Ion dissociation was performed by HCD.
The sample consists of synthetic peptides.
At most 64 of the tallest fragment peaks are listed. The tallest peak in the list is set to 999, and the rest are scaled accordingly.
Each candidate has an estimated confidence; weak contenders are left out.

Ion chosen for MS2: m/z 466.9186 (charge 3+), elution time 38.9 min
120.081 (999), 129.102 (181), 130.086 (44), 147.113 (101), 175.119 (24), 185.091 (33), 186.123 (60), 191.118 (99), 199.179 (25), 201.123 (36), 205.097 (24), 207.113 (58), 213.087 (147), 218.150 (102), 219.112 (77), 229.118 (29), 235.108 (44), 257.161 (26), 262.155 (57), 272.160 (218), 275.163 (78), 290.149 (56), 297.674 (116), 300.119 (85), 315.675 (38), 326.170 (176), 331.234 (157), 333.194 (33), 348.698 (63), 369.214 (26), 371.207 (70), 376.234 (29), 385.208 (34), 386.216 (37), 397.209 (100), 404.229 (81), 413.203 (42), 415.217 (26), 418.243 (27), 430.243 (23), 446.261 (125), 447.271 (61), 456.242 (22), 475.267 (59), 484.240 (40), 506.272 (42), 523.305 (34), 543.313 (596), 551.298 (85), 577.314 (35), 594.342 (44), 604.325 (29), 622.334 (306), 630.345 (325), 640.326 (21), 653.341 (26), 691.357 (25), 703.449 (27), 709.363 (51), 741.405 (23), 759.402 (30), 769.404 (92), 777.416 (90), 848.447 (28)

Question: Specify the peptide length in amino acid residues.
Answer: Peptide length = 13 residues.

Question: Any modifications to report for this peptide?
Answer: No modification to report.

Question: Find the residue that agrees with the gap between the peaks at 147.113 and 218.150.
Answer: The step is 71.037; alanine (A) has residue mass 71.037 and matches it.

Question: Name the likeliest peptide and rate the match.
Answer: FGKAFAFSPDLAK
How sure: very high

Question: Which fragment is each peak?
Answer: {"imm F": 120.081, "y5": 543.313, "y6": 630.345, "b6": 622.334, "y5++": 272.160, "y1-H2O": 129.102, "PDL internal": 326.170, "y3": 331.234, "PD internal": 213.087, "y4": 446.261, "y2": 218.150, "y1": 147.113, "PDLA internal": 397.209, "AF-CO internal": 191.118, "b7": 769.404, "y7": 777.416, "b5": 551.298, "SPD internal": 300.119, "b4": 404.229, "AF internal": 219.112, "GK internal": 186.123, "FS-CO internal": 207.113, "AFA internal": 290.149, "y1-NH3": 130.086, "FS internal": 235.108, "a6": 594.342, "SPDL internal": 413.203, "y6++": 315.675, "b4-H2O": 386.216, "y2-NH3": 201.123, "b7++": 385.208, "a5": 523.305, "SP internal": 185.091, "b3": 333.194, "y7-H2O": 759.402, "DL internal": 229.118, "a4": 376.234, "b6-H2O": 604.325, "y8": 848.447, "KAFA internal": 418.243, "GKA internal": 257.161, "b2": 205.097, "a7": 741.405}

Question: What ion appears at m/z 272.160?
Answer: Peak m/z 272.160 -> y5++: the last 5 residues (PDLAK), charge 2+.

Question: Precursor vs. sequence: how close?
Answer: Theoretical m/z 466.9187; mass error -0.3 ppm.